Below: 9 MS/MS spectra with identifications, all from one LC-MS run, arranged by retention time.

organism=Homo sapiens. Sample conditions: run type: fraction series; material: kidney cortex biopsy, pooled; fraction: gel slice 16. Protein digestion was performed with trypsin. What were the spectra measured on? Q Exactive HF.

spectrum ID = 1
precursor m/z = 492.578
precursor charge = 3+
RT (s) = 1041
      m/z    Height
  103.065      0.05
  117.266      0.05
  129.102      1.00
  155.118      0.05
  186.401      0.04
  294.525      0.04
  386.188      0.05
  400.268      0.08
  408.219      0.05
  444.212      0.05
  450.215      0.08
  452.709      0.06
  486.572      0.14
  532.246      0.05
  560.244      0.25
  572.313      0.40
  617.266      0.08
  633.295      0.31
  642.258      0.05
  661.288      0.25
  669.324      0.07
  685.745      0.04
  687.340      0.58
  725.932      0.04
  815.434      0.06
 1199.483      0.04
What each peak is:
- y1-18, 129.102
- y6, 687.340
- y5, 572.313
- a7, 633.295
- b7, 661.288
- b6, 560.244
- precursor-18^3, 486.572
- y3, 400.268
- y6-18, 669.324
- b9^2, 452.709
- y7, 815.434
- y7^2, 408.219
- b8-18^2, 386.188
- a6, 532.246
Shortlist: {"RDSSGGTKDGDRPK": "90%"}
Calculated mass: 1474.7124 Da
Source protein: 5'-AMP-activated protein kinase subunit beta-1 (PRKAB1, Q9Y478)

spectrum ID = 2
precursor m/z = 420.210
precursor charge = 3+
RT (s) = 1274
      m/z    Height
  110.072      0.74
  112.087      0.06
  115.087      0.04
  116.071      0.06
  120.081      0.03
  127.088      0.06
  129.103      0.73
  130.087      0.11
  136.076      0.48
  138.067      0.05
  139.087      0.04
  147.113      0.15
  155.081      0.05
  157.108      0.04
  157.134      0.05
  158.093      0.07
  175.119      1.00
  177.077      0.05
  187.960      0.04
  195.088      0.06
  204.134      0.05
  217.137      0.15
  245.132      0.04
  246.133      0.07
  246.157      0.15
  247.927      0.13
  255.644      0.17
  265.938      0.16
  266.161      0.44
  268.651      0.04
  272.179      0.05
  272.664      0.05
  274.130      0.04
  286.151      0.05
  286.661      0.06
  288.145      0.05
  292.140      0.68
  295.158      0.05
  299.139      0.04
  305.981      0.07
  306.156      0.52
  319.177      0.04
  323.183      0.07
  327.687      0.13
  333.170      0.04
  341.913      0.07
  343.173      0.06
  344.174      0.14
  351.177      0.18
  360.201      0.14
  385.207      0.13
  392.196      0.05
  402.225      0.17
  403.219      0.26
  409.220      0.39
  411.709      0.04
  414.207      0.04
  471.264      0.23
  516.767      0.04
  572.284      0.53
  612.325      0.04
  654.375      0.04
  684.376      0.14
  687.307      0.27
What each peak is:
- y1, 175.119
- y4, 572.284
- y7^3, 306.156
- immonium Y, 136.076
- y3, 409.220
- y5, 687.307
- b4, 471.264
- y2, 246.157
- b6^2, 344.174
- y1-17, 158.093
- b5^2, 286.661
- immonium R-17, 112.087
- b3, 343.173
- b2, 286.151
- y3-17, 392.196
- precursor-18^3, 414.207
- y1-18, 157.108
Shortlist: {"REGKTDYYAR": "99%"}
Calculated mass: 1257.6102 Da
Source protein: Large ribosomal subunit protein uL18 (RPL5, P46777)

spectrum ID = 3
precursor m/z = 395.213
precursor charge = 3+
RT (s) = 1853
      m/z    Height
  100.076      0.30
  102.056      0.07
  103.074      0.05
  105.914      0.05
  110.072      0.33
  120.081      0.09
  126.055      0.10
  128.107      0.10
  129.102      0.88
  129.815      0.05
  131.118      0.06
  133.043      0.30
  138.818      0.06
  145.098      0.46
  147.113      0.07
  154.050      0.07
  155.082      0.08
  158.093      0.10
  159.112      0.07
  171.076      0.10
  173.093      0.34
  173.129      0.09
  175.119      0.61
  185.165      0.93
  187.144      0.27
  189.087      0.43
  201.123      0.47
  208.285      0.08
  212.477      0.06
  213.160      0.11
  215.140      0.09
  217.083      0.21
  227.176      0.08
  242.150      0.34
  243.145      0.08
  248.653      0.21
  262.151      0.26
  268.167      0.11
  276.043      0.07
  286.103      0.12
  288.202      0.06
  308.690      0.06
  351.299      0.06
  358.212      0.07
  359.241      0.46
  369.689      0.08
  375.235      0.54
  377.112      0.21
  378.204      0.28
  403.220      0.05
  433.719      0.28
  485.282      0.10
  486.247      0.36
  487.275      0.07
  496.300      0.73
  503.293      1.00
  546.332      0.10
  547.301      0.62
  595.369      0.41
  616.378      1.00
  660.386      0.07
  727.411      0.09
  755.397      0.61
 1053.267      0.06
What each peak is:
- a2, 185.165
- y4, 496.300
- y1, 175.119
- y6, 755.397
- y3, 359.241
- y5, 595.369
- y8^2, 486.247
- immonium H, 110.072
- immonium C(cam), 133.043
- y6^2, 378.204
- y7-18^2, 433.719
- internal SEC(+57.02), 377.112
- y4^2, 248.653
- b2, 213.160
- y1-17, 158.093
- y6-17^2, 369.689
- immonium E, 102.056
- y2, 288.202
Shortlist: {"LVSEC(+57.02)VHALR": "99%"}
Calculated mass: 1182.6179 Da
Source protein: D-aspartate oxidase (DDO, Q99489)

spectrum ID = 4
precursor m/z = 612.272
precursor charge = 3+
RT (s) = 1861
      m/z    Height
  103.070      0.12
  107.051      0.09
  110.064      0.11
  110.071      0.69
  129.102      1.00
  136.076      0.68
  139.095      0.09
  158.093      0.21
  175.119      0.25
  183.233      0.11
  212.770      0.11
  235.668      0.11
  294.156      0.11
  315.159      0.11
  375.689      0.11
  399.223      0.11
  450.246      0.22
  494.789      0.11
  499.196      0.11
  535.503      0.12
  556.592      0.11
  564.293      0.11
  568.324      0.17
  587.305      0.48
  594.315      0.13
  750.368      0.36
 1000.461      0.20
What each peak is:
- immonium H, 110.071
- immonium Y, 136.076
- y4, 587.305
- y5, 750.368
- y1, 175.119
- y3, 450.246
- a2, 158.093
- y7, 1000.461
- y4^2, 294.156
- y5^2, 375.689
Shortlist: {"NAKDC(+57.02)M(+15.99)VSYYHFQR": "90%"}
Calculated mass: 1833.7927 Da
Source protein: Sulfotransferase 1C2 (SULT1C2, O00338)

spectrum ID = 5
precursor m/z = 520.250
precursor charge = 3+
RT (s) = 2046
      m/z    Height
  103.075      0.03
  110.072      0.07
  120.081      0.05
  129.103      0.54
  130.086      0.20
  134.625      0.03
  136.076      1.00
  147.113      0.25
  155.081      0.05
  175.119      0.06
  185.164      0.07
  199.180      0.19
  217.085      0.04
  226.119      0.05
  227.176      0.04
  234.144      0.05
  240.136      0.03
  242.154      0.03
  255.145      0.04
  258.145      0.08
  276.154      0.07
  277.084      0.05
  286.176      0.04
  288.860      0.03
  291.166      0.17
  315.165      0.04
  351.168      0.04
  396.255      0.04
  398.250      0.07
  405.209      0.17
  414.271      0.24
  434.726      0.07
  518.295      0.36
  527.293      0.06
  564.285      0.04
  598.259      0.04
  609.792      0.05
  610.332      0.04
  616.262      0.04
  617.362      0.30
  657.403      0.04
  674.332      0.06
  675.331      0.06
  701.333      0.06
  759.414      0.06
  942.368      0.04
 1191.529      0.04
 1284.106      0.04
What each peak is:
- immonium Y, 136.076
- y1-18, 129.103
- y5, 518.295
- y6, 617.362
- y1, 147.113
- y1-17, 130.086
- y4, 405.209
- y3, 291.166
- internal KE, 258.145
- y2, 234.144
- b6, 616.262
- b3, 315.165
- internal KE-18, 240.136
Shortlist: {"ADKEGDYYVLNGSK": "99%"}
Calculated mass: 1557.7311 Da
Source protein: Short/branched chain specific acyl-CoA dehydrogenase, mitochondrial (ACADSB, P45954)
Likely co-fragmented peptide: RQLEM(+15.99)ILNKPGLK, charge 3, m/z 519.30; its peaks: b3 398.250, y4 414.271, b4 527.293, b5 674.332

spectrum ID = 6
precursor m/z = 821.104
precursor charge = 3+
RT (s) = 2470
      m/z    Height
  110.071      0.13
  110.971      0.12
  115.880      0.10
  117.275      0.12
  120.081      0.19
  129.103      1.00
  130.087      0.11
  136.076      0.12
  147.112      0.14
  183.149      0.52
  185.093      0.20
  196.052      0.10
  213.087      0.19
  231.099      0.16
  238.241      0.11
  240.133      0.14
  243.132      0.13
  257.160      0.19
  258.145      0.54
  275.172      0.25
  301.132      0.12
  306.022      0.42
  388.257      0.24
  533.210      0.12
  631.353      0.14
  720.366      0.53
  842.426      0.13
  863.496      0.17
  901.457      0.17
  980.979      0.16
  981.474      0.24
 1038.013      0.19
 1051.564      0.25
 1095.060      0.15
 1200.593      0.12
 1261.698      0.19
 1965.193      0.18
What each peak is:
- y1-18, 129.103
- y2-17, 258.145
- b6-18, 720.366
- y2, 275.172
- y10, 1051.564
- b18^2 13C, 981.474
- y3, 388.257
- y12, 1261.698
- b2-18, 213.087
- y2-18, 257.160
- immonium F, 120.081
- y8, 863.496
- b7, 901.457
- b18^2, 980.979
- b2, 231.099
- y1, 147.112
- y12^2, 631.353
- immonium H, 110.071
- internal LE, 243.132
- b10, 1200.593
- internal HY, 301.132
- immonium Y, 136.076
- y1-17, 130.087
Shortlist: {"ETLEKHYGNKPIGMGGTFIIQK": "90%"}
Calculated mass: 2460.2835 Da
Source protein: Ester hydrolase C11orf54 (C11orf54, Q9H0W9)

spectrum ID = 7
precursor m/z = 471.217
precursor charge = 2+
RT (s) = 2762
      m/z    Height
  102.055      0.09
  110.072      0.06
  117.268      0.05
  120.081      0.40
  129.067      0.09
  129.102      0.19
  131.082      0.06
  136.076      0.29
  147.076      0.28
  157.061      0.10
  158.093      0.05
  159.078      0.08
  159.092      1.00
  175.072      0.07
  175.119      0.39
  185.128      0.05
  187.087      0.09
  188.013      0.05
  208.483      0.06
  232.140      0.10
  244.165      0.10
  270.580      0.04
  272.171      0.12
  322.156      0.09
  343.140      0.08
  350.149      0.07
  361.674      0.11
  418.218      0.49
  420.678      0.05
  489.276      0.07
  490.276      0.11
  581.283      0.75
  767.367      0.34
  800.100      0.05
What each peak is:
- immonium W, 159.092
- y4, 581.283
- y3, 418.218
- y1, 175.119
- y5, 767.367
- immonium Y, 136.076
- a2, 147.076
- y2, 232.140
- b2-18, 157.061
- internal WY-28, 322.156
- b3-18, 343.140
- internal WY, 350.149
- b2, 175.072
- y1-17, 158.093
Shortlist: {"SSWYWGR": "99%"}
Calculated mass: 940.4192 Da
Source protein: Adapter molecule crk (CRK, P46108)

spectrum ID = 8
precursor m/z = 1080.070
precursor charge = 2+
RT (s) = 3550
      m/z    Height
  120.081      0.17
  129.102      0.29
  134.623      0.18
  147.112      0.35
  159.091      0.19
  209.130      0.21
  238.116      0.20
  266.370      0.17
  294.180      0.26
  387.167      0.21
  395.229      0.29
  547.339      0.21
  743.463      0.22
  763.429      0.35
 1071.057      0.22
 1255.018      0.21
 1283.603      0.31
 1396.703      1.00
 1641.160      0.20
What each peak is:
- b12, 1396.703
- y1, 147.112
- y7, 763.429
- b11, 1283.603
- y1-18, 129.102
- y3, 395.229
- y2, 294.180
- precursor-18^2, 1071.057
- immonium F, 120.081
Shortlist: {"ITASYEDRVTFLPTGITFK": "90%"}
Calculated mass: 2158.1310 Da
Source protein: Junctional adhesion molecule A (F11R, Q9Y624)

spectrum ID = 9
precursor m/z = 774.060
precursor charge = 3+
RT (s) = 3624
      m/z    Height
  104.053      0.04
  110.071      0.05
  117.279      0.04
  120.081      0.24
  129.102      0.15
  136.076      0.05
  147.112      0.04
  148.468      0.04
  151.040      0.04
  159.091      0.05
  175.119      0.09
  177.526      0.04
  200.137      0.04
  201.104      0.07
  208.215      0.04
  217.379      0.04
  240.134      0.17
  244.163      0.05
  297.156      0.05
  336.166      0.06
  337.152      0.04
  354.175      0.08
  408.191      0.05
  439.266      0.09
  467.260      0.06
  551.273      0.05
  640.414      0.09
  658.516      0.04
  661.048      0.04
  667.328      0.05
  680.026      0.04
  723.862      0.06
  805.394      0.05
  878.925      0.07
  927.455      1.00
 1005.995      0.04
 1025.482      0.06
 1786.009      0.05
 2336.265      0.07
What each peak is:
- y15^2, 927.455
- immonium F, 120.081
- b2, 240.134
- y1, 175.119
- a4, 439.266
- b3, 354.175
- y14^2, 878.925
- y12^2, 723.862
- b3-18, 336.166
- b4, 467.260
- immonium Y, 136.076
- y13^2, 805.394
- internal PFY, 408.191
- b3-17, 337.152
Shortlist: {"(-17.03)-QKNIPFYISVLEENEDSRR": "90%"}
Calculated mass: 2319.1495 Da
Source protein: Glycine N-acyltransferase-like protein 1 (GLYATL1, Q969I3)